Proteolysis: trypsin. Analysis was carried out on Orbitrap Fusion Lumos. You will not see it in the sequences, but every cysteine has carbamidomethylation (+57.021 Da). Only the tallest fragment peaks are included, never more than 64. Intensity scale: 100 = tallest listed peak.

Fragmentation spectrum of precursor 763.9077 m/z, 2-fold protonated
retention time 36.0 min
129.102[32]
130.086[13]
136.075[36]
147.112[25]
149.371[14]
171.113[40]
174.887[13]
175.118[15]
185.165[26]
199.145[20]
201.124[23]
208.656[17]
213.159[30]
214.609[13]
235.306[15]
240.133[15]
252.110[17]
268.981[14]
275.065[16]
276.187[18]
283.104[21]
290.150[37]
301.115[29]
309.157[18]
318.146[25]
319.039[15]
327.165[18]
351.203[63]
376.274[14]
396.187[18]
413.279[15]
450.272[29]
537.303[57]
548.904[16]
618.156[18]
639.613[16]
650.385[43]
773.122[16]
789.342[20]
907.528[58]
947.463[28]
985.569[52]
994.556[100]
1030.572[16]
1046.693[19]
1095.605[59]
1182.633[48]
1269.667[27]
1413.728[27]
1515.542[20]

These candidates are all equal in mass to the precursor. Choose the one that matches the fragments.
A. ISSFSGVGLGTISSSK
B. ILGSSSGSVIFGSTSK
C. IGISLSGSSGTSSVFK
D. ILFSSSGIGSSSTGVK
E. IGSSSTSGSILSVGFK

The answer is E. Ion types: b and y; matched: 3 for A, 2 for B, 3 for C, 2 for D and 12 for E.

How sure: firm, 99%
Explained peaks: 129.102 y1-H2O+ | 130.086 y1-NH3+ | 147.112 y1+ | 171.113 b2+ | 201.124 internal SI | 240.133 b3-H2O+ | 327.165 b4-H2O+ | 351.203 y3+ | 450.272 y4+ | 537.303 y5+ | 650.385 y6+ | 907.528 y9+ | 994.556 y10+ | 1095.605 y11+ | 1182.633 y12+ | 1269.667 y13+ | 1413.728 y15+